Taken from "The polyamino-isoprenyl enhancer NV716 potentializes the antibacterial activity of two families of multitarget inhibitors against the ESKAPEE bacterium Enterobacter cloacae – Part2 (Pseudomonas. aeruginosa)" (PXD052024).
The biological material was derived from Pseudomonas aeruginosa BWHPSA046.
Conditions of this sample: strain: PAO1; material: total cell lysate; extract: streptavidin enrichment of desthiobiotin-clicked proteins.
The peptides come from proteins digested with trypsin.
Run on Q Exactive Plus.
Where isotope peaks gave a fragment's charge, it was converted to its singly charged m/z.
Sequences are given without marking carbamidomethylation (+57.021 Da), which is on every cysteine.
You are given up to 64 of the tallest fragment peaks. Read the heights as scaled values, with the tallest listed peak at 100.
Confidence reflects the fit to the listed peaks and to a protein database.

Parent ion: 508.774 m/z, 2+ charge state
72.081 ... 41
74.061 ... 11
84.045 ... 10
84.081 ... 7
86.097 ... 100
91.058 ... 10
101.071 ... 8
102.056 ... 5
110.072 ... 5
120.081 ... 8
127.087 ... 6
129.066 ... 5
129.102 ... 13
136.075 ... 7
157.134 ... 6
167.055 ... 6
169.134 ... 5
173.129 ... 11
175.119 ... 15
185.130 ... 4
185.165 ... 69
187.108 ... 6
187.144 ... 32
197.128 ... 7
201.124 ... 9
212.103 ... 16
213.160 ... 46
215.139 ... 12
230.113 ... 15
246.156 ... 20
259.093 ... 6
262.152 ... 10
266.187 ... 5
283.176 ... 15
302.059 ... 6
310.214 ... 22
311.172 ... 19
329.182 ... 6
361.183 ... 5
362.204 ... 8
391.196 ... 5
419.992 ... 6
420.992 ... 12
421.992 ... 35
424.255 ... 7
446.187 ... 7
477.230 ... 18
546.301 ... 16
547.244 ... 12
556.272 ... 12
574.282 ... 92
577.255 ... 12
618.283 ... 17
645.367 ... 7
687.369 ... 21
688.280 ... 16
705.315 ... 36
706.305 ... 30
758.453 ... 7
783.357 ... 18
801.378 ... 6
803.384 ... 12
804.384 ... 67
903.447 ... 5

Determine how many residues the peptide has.
Number of residues: 10.

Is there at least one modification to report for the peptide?
None.

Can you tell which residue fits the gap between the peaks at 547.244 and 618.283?
The difference is 71.039, which corresponds to alanine (A), residue mass 71.037.

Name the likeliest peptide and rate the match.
{"LVVSAADDAR": "very high, 99%"}

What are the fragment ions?
72.081 -> imm(V), 86.097 -> imm(L/I), 175.119 -> y1, 185.165 -> a2, 187.108 -> internal-VS, 212.103 -> internal-SAA-18, 213.160 -> b2, 230.113 -> internal-SAA, 246.156 -> y2, 329.182 -> internal-VSAA, 361.183 -> y3, 547.244 -> y5, 618.283 -> y6, 705.315 -> y7, 804.384 -> y8, 903.447 -> y9

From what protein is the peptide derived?
Cyclic di-GMP phosphodiesterase PA2567 (PA2567, Q9I0R8), residues 306 to 315.